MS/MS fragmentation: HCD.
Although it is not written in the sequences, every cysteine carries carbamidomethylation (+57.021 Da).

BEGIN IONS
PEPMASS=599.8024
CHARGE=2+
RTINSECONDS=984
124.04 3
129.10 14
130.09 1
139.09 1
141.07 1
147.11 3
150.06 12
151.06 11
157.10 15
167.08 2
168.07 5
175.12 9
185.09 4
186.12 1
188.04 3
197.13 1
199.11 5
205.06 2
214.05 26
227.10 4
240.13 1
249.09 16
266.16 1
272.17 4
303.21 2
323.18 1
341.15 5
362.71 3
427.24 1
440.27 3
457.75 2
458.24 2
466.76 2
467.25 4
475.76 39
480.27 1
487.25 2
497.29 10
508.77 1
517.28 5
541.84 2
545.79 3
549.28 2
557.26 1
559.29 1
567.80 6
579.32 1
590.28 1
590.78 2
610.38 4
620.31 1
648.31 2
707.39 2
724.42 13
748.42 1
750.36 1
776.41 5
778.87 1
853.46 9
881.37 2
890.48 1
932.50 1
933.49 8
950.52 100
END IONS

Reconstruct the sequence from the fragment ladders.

The precursor at m/z 599.8024, charge 2+, has a neutral mass of 1197.590 Da.

From the C-terminus, the y series, with water plus one proton (19.018) as its origin:
y1 175.12: +156.10 = R
y2 303.21: +128.09 = K
y3 440.27: +137.06 = H
y4 497.29: +57.02 = G
y5 610.38: +113.09 = L/I
y6 724.42: +114.04 = N
y7 853.46: +129.04 = E
y8 950.52: +97.06 = P
Between the last y ion and the whole peptide (MH+): 248.08 = maybe M(+15.99) + T; order not shown

Sequence with mass gaps: <248.08>PENLGHKR. L is written for L/I.

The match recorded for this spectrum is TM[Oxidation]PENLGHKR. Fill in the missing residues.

TM[Oxidation] accounts for the 248.08 gap (calc. 248.083).
Whole peptide: calculated 1197.592 Da, measured 1197.590.

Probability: 99%
Peak labels:
175.12,y1
303.21,y2
440.27,y3
497.29,y4
610.38,y5
724.42,y6
362.71,y6++
853.46,y7
427.24,y7++
950.52,y8
475.76,y8++
549.28,y9++
249.09,b2
480.27,y4-NH3
707.39,y6-NH3
932.50,y8-H2O
933.49,y8-NH3
466.76,y8-H2O++
467.25,y8-NH3++
517.28,y9-CH4SO++
185.09,b2-CH4SO
567.80,parent-CH4SO++
199.11,int(PE-CO)
227.10,int(PE)
266.16,int(HK)
323.18,int(GHK)
341.15,int(PEN)
648.31,int(PENLGH)